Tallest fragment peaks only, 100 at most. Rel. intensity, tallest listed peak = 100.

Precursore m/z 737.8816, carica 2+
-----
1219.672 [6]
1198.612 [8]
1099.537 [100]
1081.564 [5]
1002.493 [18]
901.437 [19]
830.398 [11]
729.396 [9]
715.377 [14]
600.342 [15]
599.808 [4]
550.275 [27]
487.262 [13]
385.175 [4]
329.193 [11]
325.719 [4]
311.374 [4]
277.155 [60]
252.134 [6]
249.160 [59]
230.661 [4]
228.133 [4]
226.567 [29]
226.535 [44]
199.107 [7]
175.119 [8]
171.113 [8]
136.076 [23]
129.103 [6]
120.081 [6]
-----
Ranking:
1. LYVPTADDIGTPGR | very high, 99%
Mods: none
Error: +1.6 ppm
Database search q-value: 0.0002
Observed mass: 1473.749 Da
Peak labels:
175.12  y1 +R
329.19  y3 +PG
487.26  y5 +GT
600.34  y6 +I
715.38  y7 +D
830.40  y8 +D
901.44  y9 +A
1002.49  y10 +T
1099.54  y11 +P
550.28  y11(2+)
1198.61  y12 +V
599.81  y12(2+)
277.16  b2 +LY
249.16  a2
171.11  internal-IG
199.11  internal-PT
385.18  internal-PTAD
136.08  imm Y

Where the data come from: The sample is from Fomitopsis pinicola. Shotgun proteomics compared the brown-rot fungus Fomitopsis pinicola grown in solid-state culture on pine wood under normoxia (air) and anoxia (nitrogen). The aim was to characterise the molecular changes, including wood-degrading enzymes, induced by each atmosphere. Digestion of the proteins employed trypsin. Which instrument? Orbitrap Exploris 480.